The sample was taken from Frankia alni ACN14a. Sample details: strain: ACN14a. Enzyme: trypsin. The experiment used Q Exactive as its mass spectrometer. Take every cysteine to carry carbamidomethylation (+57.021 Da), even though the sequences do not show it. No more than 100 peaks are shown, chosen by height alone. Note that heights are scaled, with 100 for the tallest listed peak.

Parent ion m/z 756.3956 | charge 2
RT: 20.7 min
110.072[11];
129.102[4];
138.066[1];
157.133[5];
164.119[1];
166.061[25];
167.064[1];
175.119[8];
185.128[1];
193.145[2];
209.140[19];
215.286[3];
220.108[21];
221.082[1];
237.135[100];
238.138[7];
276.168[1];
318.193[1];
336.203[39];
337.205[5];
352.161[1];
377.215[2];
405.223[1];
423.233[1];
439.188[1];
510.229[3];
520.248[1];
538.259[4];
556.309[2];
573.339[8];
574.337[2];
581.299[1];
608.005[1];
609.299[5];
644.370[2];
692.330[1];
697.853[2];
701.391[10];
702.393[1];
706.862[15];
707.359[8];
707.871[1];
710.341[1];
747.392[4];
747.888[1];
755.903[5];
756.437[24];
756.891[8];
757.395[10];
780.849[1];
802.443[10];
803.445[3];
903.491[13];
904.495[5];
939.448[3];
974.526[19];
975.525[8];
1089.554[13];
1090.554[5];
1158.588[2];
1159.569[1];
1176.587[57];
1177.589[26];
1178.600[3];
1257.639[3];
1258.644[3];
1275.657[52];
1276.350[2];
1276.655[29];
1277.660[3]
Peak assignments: 175.119: y1 +R, 276.168: y2 +T, 377.215: y3 +T, 573.339: y5 +PV, 644.370: y6 +A, 701.391: y7 +G, 802.443: y8 +T, 903.491: y9 +T, 974.526: y10 +A, 1089.554: y11 +D, 1176.587: y12 +S, 1275.657: y13 +V, 706.862: y14 2+ +H, 237.135: b2 +VH, 336.203: b3 +V, 423.233: b4 +S, 538.259: b5 +D, 609.299: b6 +A, 710.341: b7 +T, 939.448: b10 +TGA, 556.309: y5-NH3, 1159.569: y12-NH3, 1257.639: y13-H2O, 697.853: y14-H2O 2+, 318.193: b3-H2O, 405.223: b4-H2O, 520.248: b5-H2O, 692.330: b7-H2O, 209.140: a2, 747.392: precursor-H2O 2+, 110.072: imm(H), 238.138: b2 isotope, 337.205: b3 isotope, 574.337: y5 isotope, 702.393: y7 isotope, 707.359: y14 2+ isotope, 747.888: precursor-H2O 2+ isotope, 803.445: y8 isotope, 904.495: y9 isotope, 975.525: y10 isotope, 1090.554: y11 isotope, 1177.589: y12 isotope, 1178.600: y12 2nd isotope, 1258.644: y13-H2O isotope, 1276.655: y13 isotope, 1277.660: y13 2nd isotope
First choice: VHVSDATTGAPVTTR, 99%
PTMs: none
Formula: C63H106N20O23
Precursor mass error: +1.8 ppm
Source protein: ABC transporter ATP-binding protein (Partial match) (FRAAL1238, Q0RRC1)
Taxon: Frankia alni
Observed mass: 1510.777 Da
Residues the ladder does not order: P11-V12